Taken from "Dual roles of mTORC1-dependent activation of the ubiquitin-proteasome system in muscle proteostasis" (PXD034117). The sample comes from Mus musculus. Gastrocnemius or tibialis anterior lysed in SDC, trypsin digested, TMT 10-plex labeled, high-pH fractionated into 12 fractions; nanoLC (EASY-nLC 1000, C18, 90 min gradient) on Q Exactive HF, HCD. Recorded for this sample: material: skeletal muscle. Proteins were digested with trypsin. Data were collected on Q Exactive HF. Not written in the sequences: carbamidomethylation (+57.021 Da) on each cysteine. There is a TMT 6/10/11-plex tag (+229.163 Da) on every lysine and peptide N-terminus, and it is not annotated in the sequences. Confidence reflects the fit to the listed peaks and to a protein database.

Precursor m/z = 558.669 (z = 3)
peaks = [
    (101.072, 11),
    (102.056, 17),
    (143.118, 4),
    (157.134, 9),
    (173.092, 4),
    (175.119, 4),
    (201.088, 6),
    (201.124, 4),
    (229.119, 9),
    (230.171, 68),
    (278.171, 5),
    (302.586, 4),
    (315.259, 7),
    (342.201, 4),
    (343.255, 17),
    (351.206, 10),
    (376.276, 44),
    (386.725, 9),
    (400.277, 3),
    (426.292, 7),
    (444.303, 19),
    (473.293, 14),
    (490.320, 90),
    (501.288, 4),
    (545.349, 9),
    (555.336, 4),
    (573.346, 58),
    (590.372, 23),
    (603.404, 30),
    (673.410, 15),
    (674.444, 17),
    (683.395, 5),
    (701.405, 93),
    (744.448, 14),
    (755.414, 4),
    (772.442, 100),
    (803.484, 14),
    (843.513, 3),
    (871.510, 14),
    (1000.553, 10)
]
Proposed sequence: LTEQAVEAINK (99%)
Intensity explained: 90%; Cleavages seen: 10 of 10; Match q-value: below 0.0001; Protein match: Serine/threonine-protein phosphatase CPPED1 (Cpped1, Q8BFS6); Position in protein: 67-77; Taxon: Mus musculus; Neutral mass: 1672.985 Da; Order not fixed by the main ion series: none
Annotated peaks: 101.072 Q immonium; 102.056 E immonium; 173.092 int. EA-CO; 201.088 int. EA; 201.124 int. VE-CO; 229.119 int. VE; 230.171 intact tag; 315.259 a1; 343.255 b1; 376.276 y1; 426.292 b2-H2O; 444.303 b2; 473.293 y2-NH3; 490.320 y2; 545.349 a3; 555.336 b3-H2O; 573.346 b3; 603.404 y3; 673.410 a4; 674.444 y4; 683.395 b4-H2O; 701.405 b4; 744.448 a5; 755.414 b5-NH3; 772.442 b5; 803.484 y5; 843.513 a6; 871.510 b6; 1000.553 b7